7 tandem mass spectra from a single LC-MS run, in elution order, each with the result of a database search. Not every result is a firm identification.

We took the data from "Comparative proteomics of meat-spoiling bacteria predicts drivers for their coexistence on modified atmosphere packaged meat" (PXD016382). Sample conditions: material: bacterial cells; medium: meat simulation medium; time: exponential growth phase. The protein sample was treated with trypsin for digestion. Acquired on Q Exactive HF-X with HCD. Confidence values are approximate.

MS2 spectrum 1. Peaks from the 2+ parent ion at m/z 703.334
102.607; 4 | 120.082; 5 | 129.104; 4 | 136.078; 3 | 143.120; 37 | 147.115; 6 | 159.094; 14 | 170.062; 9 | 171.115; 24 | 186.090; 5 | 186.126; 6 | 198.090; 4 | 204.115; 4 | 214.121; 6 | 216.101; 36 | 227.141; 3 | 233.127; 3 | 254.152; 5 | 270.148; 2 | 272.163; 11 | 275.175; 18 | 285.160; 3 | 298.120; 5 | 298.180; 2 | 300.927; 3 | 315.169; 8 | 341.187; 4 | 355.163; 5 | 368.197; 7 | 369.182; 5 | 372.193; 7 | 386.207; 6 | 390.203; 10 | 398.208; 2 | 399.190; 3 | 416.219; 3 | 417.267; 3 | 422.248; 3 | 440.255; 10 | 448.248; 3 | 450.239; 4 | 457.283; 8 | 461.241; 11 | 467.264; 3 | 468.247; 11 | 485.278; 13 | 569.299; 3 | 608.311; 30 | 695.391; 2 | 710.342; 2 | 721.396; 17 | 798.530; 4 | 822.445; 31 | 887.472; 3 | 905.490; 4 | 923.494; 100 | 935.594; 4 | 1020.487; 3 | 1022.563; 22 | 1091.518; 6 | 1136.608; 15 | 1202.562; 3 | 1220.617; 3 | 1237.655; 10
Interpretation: WQAFYFDAETK - strong, 90%
Peaks accounted for:
102.607; 4 = unassigned | 120.082; 5 = imm(F) | 129.104; 4 = y1-H2O | 136.078; 3 = imm(Y) | 143.120; 37 = unassigned | 147.115; 6 = y1 | 159.094; 14 = imm(W) | 170.062; 9 = unassigned | 171.115; 24 = unassigned | 186.090; 5 = unassigned | 186.126; 6 = unassigned | 198.090; 4 = unassigned | 204.115; 4 = unassigned | 214.121; 6 = unassigned | 216.101; 36 = unassigned | 227.141; 3 = unassigned | 233.127; 3 = unassigned | 254.152; 5 = unassigned | 270.148; 2 = unassigned | 272.163; 11 = unassigned | 275.175; 18 = unassigned | 285.160; 3 = unassigned | 298.120; 5 = b2-NH3 | 298.180; 2 = unassigned | 300.927; 3 = unassigned | 315.169; 8 = unassigned | 341.187; 4 = unassigned | 355.163; 5 = unassigned | 368.197; 7 = unassigned | 369.182; 5 = unassigned | 372.193; 7 = unassigned | 386.207; 6 = unassigned | 390.203; 10 = unassigned | 398.208; 2 = unassigned | 399.190; 3 = unassigned | 416.219; 3 = unassigned | 417.267; 3 = unassigned | 422.248; 3 = unassigned | 440.255; 10 = unassigned | 448.248; 3 = y4 | 450.239; 4 = unassigned | 457.283; 8 = unassigned | 461.241; 11 = unassigned | 467.264; 3 = unassigned | 468.247; 11 = unassigned | 485.278; 13 = unassigned | 569.299; 3 = unassigned | 608.311; 30 = unassigned | 695.391; 2 = unassigned | 710.342; 2 = y6 | 721.396; 17 = unassigned | 798.530; 4 = unassigned | 822.445; 31 = unassigned | 887.472; 3 = unassigned | 905.490; 4 = unassigned | 923.494; 100 = unassigned | 935.594; 4 = unassigned | 1020.487; 3 = y8 | 1022.563; 22 = unassigned | 1091.518; 6 = y9 | 1136.608; 15 = unassigned | 1202.562; 3 = y10-NH3 | 1220.617; 3 = unassigned | 1237.655; 10 = unassigned

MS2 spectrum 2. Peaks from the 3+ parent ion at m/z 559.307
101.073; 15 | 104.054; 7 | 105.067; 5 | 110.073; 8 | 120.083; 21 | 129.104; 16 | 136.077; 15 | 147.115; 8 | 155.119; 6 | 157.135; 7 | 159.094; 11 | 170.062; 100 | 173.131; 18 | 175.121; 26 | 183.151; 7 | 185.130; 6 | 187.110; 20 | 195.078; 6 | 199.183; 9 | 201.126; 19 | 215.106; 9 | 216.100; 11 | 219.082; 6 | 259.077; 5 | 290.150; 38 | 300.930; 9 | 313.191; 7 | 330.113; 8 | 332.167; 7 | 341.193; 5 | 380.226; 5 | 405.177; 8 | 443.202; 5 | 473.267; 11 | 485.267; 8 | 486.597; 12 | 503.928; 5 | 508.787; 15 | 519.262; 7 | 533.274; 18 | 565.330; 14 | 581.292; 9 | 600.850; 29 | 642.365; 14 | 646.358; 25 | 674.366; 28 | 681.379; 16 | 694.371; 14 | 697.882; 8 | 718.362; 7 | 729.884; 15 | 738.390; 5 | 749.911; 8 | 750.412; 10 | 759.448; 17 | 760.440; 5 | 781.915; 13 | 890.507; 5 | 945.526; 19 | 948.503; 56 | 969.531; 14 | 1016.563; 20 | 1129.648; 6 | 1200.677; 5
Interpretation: LSQM(ox)ALAWLLKDDR - very strong, 99%
Peaks accounted for:
101.073; 15 = imm(Q) | 104.054; 7 = imm(M) | 105.067; 5 = unassigned | 110.073; 8 = unassigned | 120.083; 21 = unassigned | 129.104; 16 = unassigned | 136.077; 15 = unassigned | 147.115; 8 = unassigned | 155.119; 6 = unassigned | 157.135; 7 = internal AL-CO | 159.094; 11 = imm(W) | 170.062; 100 = unassigned | 173.131; 18 = a2 | 175.121; 26 = y1 | 183.151; 7 = unassigned | 185.130; 6 = internal AL | 187.110; 20 = unassigned | 195.078; 6 = unassigned | 199.183; 9 = unassigned | 201.126; 19 = b2 | 215.106; 9 = unassigned | 216.100; 11 = internal SQ | 219.082; 6 = internal M(ox)A | 259.077; 5 = unassigned | 290.150; 38 = y2 | 300.930; 9 = unassigned | 313.191; 7 = unassigned | 330.113; 8 = unassigned | 332.167; 7 = internal M(ox)AL | 341.193; 5 = unassigned | 380.226; 5 = y6++ | 405.177; 8 = y3 | 443.202; 5 = unassigned | 473.267; 11 = y7++ | 485.267; 8 = unassigned | 486.597; 12 = unassigned | 503.928; 5 = unassigned | 508.787; 15 = y8++ | 519.262; 7 = unassigned | 533.274; 18 = y4 | 565.330; 14 = y9++ | 581.292; 9 = unassigned | 600.850; 29 = y10++ | 642.365; 14 = y11-CH4SO++ | 646.358; 25 = y5 | 674.366; 28 = y11++ | 681.379; 16 = unassigned | 694.371; 14 = unassigned | 697.882; 8 = unassigned | 718.362; 7 = unassigned | 729.884; 15 = y12-NH3++ | 738.390; 5 = y12++ | 749.911; 8 = y13-CH4SO++ | 750.412; 10 = y13-CH4SO++ M+1 | 759.448; 17 = y6 | 760.440; 5 = unassigned | 781.915; 13 = y13++ | 890.507; 5 = unassigned | 945.526; 19 = y7 | 948.503; 56 = unassigned | 969.531; 14 = unassigned | 1016.563; 20 = y8 | 1129.648; 6 = y9 | 1200.677; 5 = y10

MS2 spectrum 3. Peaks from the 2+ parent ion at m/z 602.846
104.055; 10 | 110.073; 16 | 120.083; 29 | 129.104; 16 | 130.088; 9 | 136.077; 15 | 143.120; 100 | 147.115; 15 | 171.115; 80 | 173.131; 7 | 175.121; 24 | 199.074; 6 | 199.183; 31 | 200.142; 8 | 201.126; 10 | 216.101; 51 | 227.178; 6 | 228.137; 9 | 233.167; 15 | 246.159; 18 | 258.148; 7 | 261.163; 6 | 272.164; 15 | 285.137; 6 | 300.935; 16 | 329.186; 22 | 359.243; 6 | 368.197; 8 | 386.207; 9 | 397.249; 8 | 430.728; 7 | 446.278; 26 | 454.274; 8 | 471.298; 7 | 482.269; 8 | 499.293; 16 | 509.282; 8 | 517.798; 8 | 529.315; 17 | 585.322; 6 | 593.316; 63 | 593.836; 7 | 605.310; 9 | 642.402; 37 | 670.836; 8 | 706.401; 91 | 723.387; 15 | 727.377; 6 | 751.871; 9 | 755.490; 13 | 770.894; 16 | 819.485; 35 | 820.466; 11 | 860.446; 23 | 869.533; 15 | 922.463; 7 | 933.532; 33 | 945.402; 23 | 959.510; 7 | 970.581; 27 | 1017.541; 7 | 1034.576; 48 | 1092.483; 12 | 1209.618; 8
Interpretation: AVTNLLM(ox)SIAR - very strong, 99%
Peaks accounted for:
104.055; 10 = imm(M) | 110.073; 16 = unassigned | 120.083; 29 = unassigned | 129.104; 16 = unassigned | 130.088; 9 = unassigned | 136.077; 15 = unassigned | 143.120; 100 = a2 | 147.115; 15 = unassigned | 171.115; 80 = b2 | 173.131; 7 = internal VT-CO | 175.121; 24 = y1 | 199.074; 6 = unassigned | 199.183; 31 = internal LL-CO | 200.142; 8 = internal NL-CO | 201.126; 10 = internal VT | 216.101; 51 = internal TN | 227.178; 6 = internal LL | 228.137; 9 = internal NL | 233.167; 15 = unassigned | 246.159; 18 = y2 | 258.148; 7 = unassigned | 261.163; 6 = unassigned | 272.164; 15 = b3 | 285.137; 6 = unassigned | 300.935; 16 = unassigned | 329.186; 22 = internal TNL | 359.243; 6 = y3 | 368.197; 8 = b4-H2O | 386.207; 9 = b4 | 397.249; 8 = unassigned | 430.728; 7 = unassigned | 446.278; 26 = y4 | 454.274; 8 = unassigned | 471.298; 7 = a5 | 482.269; 8 = b5-NH3 | 499.293; 16 = b5 | 509.282; 8 = y9-NH3++ | 517.798; 8 = y9++ | 529.315; 17 = y5-CH4SO | 585.322; 6 = unassigned | 593.316; 63 = y5 | 593.836; 7 = unassigned | 605.310; 9 = unassigned | 642.402; 37 = y6-CH4SO | 670.836; 8 = unassigned | 706.401; 91 = y6 | 723.387; 15 = unassigned | 727.377; 6 = unassigned | 751.871; 9 = unassigned | 755.490; 13 = y7-CH4SO | 770.894; 16 = unassigned | 819.485; 35 = y7 | 820.466; 11 = unassigned | 860.446; 23 = unassigned | 869.533; 15 = y8-CH4SO | 922.463; 7 = unassigned | 933.532; 33 = y8 | 945.402; 23 = unassigned | 959.510; 7 = unassigned | 970.581; 27 = y9-CH4SO | 1017.541; 7 = unassigned | 1034.576; 48 = y9 | 1092.483; 12 = unassigned | 1209.618; 8 = unassigned

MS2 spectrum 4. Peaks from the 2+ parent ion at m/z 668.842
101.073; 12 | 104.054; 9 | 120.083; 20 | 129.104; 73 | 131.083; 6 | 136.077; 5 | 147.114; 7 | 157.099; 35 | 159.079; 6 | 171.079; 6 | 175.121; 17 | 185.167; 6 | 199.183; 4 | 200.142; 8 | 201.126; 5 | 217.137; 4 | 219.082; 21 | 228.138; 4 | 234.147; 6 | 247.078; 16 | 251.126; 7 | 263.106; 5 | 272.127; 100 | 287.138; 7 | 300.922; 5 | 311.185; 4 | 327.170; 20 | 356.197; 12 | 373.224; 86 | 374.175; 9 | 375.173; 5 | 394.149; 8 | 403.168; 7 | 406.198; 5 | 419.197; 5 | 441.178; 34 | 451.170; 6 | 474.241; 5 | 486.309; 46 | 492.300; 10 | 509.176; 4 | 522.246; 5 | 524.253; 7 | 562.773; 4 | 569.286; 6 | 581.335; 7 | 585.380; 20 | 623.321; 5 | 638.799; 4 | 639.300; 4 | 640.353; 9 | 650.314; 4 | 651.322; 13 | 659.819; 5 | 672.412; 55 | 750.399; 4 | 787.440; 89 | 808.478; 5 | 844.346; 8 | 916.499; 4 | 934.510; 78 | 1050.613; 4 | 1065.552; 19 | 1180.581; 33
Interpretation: GVDMFDSVLPTR - very strong, 99%
Peaks accounted for:
101.073; 12 = unassigned | 104.054; 9 = imm(M) | 120.083; 20 = imm(F) | 129.104; 73 = a2 | 131.083; 6 = unassigned | 136.077; 5 = unassigned | 147.114; 7 = unassigned | 157.099; 35 = b2 | 159.079; 6 = unassigned | 171.079; 6 = unassigned | 175.121; 17 = y1 | 185.167; 6 = unassigned | 199.183; 4 = unassigned | 200.142; 8 = unassigned | 201.126; 5 = unassigned | 217.137; 4 = unassigned | 219.082; 21 = internal DM-CO | 228.138; 4 = unassigned | 234.147; 6 = unassigned | 247.078; 16 = internal DM | 251.126; 7 = unassigned | 263.106; 5 = internal FD | 272.127; 100 = b3 | 287.138; 7 = unassigned | 300.922; 5 = unassigned | 311.185; 4 = unassigned | 327.170; 20 = unassigned | 356.197; 12 = y3-NH3 | 373.224; 86 = y3 | 374.175; 9 = unassigned | 375.173; 5 = a4 | 394.149; 8 = internal DMF | 403.168; 7 = b4 | 406.198; 5 = unassigned | 419.197; 5 = unassigned | 441.178; 34 = unassigned | 451.170; 6 = unassigned | 474.241; 5 = unassigned | 486.309; 46 = y4 | 492.300; 10 = unassigned | 509.176; 4 = internal DMFD | 522.246; 5 = unassigned | 524.253; 7 = unassigned | 562.773; 4 = unassigned | 569.286; 6 = unassigned | 581.335; 7 = unassigned | 585.380; 20 = y5 | 623.321; 5 = unassigned | 638.799; 4 = unassigned | 639.300; 4 = unassigned | 640.353; 9 = unassigned | 650.314; 4 = unassigned | 651.322; 13 = unassigned | 659.819; 5 = unassigned | 672.412; 55 = y6 | 750.399; 4 = unassigned | 787.440; 89 = y7 | 808.478; 5 = unassigned | 844.346; 8 = unassigned | 916.499; 4 = y8-H2O | 934.510; 78 = y8 | 1050.613; 4 = unassigned | 1065.552; 19 = y9 | 1180.581; 33 = y10

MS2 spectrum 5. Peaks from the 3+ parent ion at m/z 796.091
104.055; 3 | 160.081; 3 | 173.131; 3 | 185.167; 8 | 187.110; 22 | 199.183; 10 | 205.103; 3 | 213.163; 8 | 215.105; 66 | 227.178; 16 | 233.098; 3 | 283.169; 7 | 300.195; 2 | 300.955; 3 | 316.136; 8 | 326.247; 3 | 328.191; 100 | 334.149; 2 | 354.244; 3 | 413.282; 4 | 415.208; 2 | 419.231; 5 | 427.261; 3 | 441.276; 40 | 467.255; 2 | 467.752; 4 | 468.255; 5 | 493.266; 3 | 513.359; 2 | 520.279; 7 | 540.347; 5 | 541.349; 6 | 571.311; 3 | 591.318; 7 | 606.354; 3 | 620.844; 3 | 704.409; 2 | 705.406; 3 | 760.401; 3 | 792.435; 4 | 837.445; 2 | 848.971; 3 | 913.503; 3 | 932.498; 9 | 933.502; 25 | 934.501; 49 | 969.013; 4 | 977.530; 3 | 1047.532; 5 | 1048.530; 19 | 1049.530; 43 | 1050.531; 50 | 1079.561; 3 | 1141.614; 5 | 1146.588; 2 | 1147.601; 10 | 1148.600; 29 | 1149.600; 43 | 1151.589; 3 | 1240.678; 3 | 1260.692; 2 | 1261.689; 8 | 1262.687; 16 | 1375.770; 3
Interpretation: MTTVQELTEIVGNNHIITSASK - strong, 90%
Peaks accounted for:
104.055; 3 = imm(M) | 160.081; 3 = unassigned | 173.131; 3 = unassigned | 185.167; 8 = unassigned | 187.110; 22 = unassigned | 199.183; 10 = unassigned | 205.103; 3 = a2 | 213.163; 8 = unassigned | 215.105; 66 = unassigned | 227.178; 16 = unassigned | 233.098; 3 = b2 | 283.169; 7 = unassigned | 300.195; 2 = unassigned | 300.955; 3 = unassigned | 316.136; 8 = b3-H2O | 326.247; 3 = unassigned | 328.191; 100 = unassigned | 334.149; 2 = b3 | 354.244; 3 = unassigned | 413.282; 4 = unassigned | 415.208; 2 = b4-H2O | 419.231; 5 = unassigned | 427.261; 3 = unassigned | 441.276; 40 = unassigned | 467.255; 2 = unassigned | 467.752; 4 = unassigned | 468.255; 5 = unassigned | 493.266; 3 = y5 | 513.359; 2 = unassigned | 520.279; 7 = unassigned | 540.347; 5 = unassigned | 541.349; 6 = unassigned | 571.311; 3 = y11++ | 591.318; 7 = unassigned | 606.354; 3 = y6 | 620.844; 3 = y12++ | 704.409; 2 = unassigned | 705.406; 3 = unassigned | 760.401; 3 = unassigned | 792.435; 4 = y15++ | 837.445; 2 = unassigned | 848.971; 3 = y16++ | 913.503; 3 = y17++ | 932.498; 9 = unassigned | 933.502; 25 = unassigned | 934.501; 49 = unassigned | 969.013; 4 = y18-NH3++ | 977.530; 3 = y18++ | 1047.532; 5 = unassigned | 1048.530; 19 = unassigned | 1049.530; 43 = unassigned | 1050.531; 50 = unassigned | 1079.561; 3 = unassigned | 1141.614; 5 = y11 | 1146.588; 2 = b10 | 1147.601; 10 = unassigned | 1148.600; 29 = unassigned | 1149.600; 43 = unassigned | 1151.589; 3 = unassigned | 1240.678; 3 = y12 | 1260.692; 2 = unassigned | 1261.689; 8 = unassigned | 1262.687; 16 = unassigned | 1375.770; 3 = unassigned

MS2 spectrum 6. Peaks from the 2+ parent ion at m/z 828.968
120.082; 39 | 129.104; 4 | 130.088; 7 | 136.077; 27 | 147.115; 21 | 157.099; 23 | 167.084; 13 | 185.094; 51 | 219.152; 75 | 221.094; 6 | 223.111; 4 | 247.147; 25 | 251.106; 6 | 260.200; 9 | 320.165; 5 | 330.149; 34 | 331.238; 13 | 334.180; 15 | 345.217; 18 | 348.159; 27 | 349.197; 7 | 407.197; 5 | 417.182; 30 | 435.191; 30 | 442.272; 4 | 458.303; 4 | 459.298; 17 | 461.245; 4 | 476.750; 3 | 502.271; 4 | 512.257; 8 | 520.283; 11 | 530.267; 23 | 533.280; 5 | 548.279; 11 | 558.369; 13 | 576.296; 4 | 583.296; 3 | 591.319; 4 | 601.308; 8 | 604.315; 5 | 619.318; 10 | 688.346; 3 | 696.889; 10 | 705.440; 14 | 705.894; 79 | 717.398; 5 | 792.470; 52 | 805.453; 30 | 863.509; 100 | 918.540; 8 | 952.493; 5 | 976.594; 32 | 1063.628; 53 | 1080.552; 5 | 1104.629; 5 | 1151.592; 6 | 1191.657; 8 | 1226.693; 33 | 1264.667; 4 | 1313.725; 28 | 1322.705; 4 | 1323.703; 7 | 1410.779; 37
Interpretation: FVPSYSIASFVQAIK - very strong, 99%
Peaks accounted for:
120.082; 39 = imm(F) | 129.104; 4 = y1-H2O | 130.088; 7 = y1-NH3 | 136.077; 27 = imm(Y) | 147.115; 21 = y1 | 157.099; 23 = internal PS-CO | 167.084; 13 = internal PS-H2O | 185.094; 51 = internal PS | 219.152; 75 = a2 | 221.094; 6 = unassigned | 223.111; 4 = internal SY-CO | 247.147; 25 = b2 | 251.106; 6 = internal SY | 260.200; 9 = y2 | 320.165; 5 = unassigned | 330.149; 34 = internal PSY-H2O | 331.238; 13 = y3 | 334.180; 15 = unassigned | 345.217; 18 = unassigned | 348.159; 27 = internal PSY | 349.197; 7 = unassigned | 407.197; 5 = unassigned | 417.182; 30 = unassigned | 435.191; 30 = internal PSYS | 442.272; 4 = y4-NH3 | 458.303; 4 = unassigned | 459.298; 17 = y4 | 461.245; 4 = unassigned | 476.750; 3 = unassigned | 502.271; 4 = unassigned | 512.257; 8 = unassigned | 520.283; 11 = unassigned | 530.267; 23 = unassigned | 533.280; 5 = unassigned | 548.279; 11 = internal PSYSI | 558.369; 13 = y5 | 576.296; 4 = unassigned | 583.296; 3 = unassigned | 591.319; 4 = unassigned | 601.308; 8 = unassigned | 604.315; 5 = unassigned | 619.318; 10 = internal PSYSIA | 688.346; 3 = unassigned | 696.889; 10 = y13-H2O++ | 705.440; 14 = y6 | 705.894; 79 = y13++ | 717.398; 5 = unassigned | 792.470; 52 = y7 | 805.453; 30 = unassigned | 863.509; 100 = y8 | 918.540; 8 = unassigned | 952.493; 5 = b9 | 976.594; 32 = y9 | 1063.628; 53 = y10 | 1080.552; 5 = unassigned | 1104.629; 5 = unassigned | 1151.592; 6 = unassigned | 1191.657; 8 = unassigned | 1226.693; 33 = y11 | 1264.667; 4 = unassigned | 1313.725; 28 = y12 | 1322.705; 4 = unassigned | 1323.703; 7 = unassigned | 1410.779; 37 = y13
Looks chimeric with: YGIMSWIPSYLPTK, charge 2, m/z 828.44; its peaks: b2 221.094, b3 334.180, y3 345.217, y4 458.303, y7 805.453, y8 918.540, y9 1104.629, y10 1191.657, y11 1322.705

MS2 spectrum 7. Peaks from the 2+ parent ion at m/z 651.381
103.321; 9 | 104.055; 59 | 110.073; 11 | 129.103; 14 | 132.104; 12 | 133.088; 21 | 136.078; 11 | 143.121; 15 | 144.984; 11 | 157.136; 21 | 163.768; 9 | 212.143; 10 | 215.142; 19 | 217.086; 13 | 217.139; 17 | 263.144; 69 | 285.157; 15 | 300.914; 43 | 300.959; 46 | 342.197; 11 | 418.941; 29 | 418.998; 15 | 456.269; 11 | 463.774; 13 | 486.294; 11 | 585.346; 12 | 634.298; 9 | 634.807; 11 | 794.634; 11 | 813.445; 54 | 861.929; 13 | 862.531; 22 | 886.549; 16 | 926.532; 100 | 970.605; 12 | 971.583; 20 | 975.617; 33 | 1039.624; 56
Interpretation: KPM(ox)VLPMLIMI - moderate, 70% / KPMVLPM(ox)LIMI - very weak, 30%
Peaks accounted for, assuming the first:
103.321; 9 = unassigned | 104.055; 59 = imm(M) | 110.073; 11 = unassigned | 129.103; 14 = unassigned | 132.104; 12 = y1 | 133.088; 21 = unassigned | 136.078; 11 = unassigned | 143.121; 15 = unassigned | 144.984; 11 = unassigned | 157.136; 21 = unassigned | 163.768; 9 = unassigned | 212.143; 10 = unassigned | 215.142; 19 = unassigned | 217.086; 13 = unassigned | 217.139; 17 = unassigned | 263.144; 69 = y2 | 285.157; 15 = unassigned | 300.914; 43 = unassigned | 300.959; 46 = unassigned | 342.197; 11 = unassigned | 418.941; 29 = unassigned | 418.998; 15 = unassigned | 456.269; 11 = unassigned | 463.774; 13 = b8++ | 486.294; 11 = unassigned | 585.346; 12 = b5 | 634.298; 9 = unassigned | 634.807; 11 = unassigned | 794.634; 11 = unassigned | 813.445; 54 = b7 | 861.929; 13 = unassigned | 862.531; 22 = b8-CH4SO | 886.549; 16 = unassigned | 926.532; 100 = b8 | 970.605; 12 = unassigned | 971.583; 20 = unassigned | 975.617; 33 = b9-CH4SO | 1039.624; 56 = b9